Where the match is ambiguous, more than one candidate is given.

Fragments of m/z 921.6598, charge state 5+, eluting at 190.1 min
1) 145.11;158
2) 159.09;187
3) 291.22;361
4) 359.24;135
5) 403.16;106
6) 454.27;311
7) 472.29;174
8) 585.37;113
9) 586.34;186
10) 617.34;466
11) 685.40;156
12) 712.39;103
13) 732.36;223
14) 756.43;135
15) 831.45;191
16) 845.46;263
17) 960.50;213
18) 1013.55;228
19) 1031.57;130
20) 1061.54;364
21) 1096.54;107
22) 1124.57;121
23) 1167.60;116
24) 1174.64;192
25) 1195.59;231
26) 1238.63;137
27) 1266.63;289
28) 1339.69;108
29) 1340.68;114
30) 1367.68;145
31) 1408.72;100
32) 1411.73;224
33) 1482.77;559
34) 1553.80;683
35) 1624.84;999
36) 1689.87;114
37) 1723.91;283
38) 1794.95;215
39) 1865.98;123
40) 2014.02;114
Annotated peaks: 291.22 (y1), 454.27 (y2), 617.34 (y3), 732.36 (y4), 845.46 (y5), 1061.54 (y7), 1689.87 (y12), 359.24 (b2), 1340.68 (b11), 1411.73 (b12), 1482.77 (b13), 1553.80 (b14), 1624.84 (b15), 1723.91 (b16), 1794.95 (b17), 1865.98 (b18), 1408.72 (b27++), 403.16 (internal-WTD), 159.09 (Imm-W), 145.11 (whole tag)
Top candidate: (itraq4)-ITPQAGVDREEAAAAVAAESSTGTWTTVWTDLLTDLDYYK(itraq4) (very likely, 90%)
Modified residues: an iTRAQ 4-plex tag on the N-terminus and an iTRAQ 4-plex tag on K40; Chemical formula: C199[13C]6H315N49[15N]2O69; Calculated monoisotopic mass: 4603.2850 Da; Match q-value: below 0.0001; From protein: Ribulose bisphosphate carboxylase large chain 2 (cbbL2, B7JA24); Position in protein: 35-74; Measured neutral mass: 4603.263 Da

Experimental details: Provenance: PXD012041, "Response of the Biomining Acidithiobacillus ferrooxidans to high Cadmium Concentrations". The biological source of the sample is Acidithiobacillus ferrooxidans ATCC 53993. Sample conditions: strain: ATCC 53993; material: cells; itraq mix: control (114), adapted to 100 mM CdSO4 (115), 60 min shock in 75 mM CdSO4 (116). Peptides were generated by digestion with trypsin. Analysis was carried out on TripleTOF 5600.